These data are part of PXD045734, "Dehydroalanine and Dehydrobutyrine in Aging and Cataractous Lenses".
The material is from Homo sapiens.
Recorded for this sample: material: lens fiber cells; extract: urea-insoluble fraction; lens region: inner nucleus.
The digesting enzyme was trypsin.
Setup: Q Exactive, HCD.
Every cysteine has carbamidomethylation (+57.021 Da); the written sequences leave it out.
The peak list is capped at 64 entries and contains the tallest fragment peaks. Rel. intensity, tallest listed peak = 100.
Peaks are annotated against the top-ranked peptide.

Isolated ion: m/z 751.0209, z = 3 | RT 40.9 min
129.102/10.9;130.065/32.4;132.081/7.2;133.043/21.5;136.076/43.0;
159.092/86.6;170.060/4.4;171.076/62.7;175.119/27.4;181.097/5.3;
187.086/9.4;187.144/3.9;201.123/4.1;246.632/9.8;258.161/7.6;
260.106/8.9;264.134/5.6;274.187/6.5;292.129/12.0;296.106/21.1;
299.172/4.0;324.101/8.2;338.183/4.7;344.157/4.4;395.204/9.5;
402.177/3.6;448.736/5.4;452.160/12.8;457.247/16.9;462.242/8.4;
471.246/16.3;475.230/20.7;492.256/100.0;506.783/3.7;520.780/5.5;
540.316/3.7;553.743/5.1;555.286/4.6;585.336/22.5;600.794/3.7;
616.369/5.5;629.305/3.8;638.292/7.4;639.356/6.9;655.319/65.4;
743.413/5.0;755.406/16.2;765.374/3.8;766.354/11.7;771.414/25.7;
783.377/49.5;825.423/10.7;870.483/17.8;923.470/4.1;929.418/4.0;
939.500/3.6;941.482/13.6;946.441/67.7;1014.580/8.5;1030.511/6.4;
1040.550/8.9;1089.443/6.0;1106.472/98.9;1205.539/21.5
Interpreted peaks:
- y1 +R, 175.119
- y2 +Y, 338.183
- y3 +G, 395.204
- y4 +P, 492.256
- y4++, 246.632
- y5 +Y, 655.319
- y6 +Q, 783.377
- y7 +Y, 946.441
- y8 +C, 1106.472
- y8++, 553.743
- y9 +V, 1205.539
- y4-NH3, 475.230
- y5-NH3, 638.292
- y6-NH3, 766.354
- y7-NH3, 929.418
- y8-NH3, 1089.443
- internal-VC, 260.106
- internal-YQ-CO, 264.134
- internal-YQ, 292.129
- internal-CY-CO, 296.106
- internal-CY, 324.101
- internal-QSGA, 344.157
- internal-SGAW, 402.177
- internal-CYQ, 452.160
- imm(C(cam)), 133.043
- imm(Y), 136.076
- imm(W), 159.092
Peptide: GSMKIQSGAWVCYQYPGYR 0.99
PTMs: only the fixed ones
Calculated mass: 2250.0350 Da
Precursor mass error: +2.6 ppm
Explained intensity: 65%
Backbone bonds with an ion: 9 of 18
Neutral mass: 2250.041 Da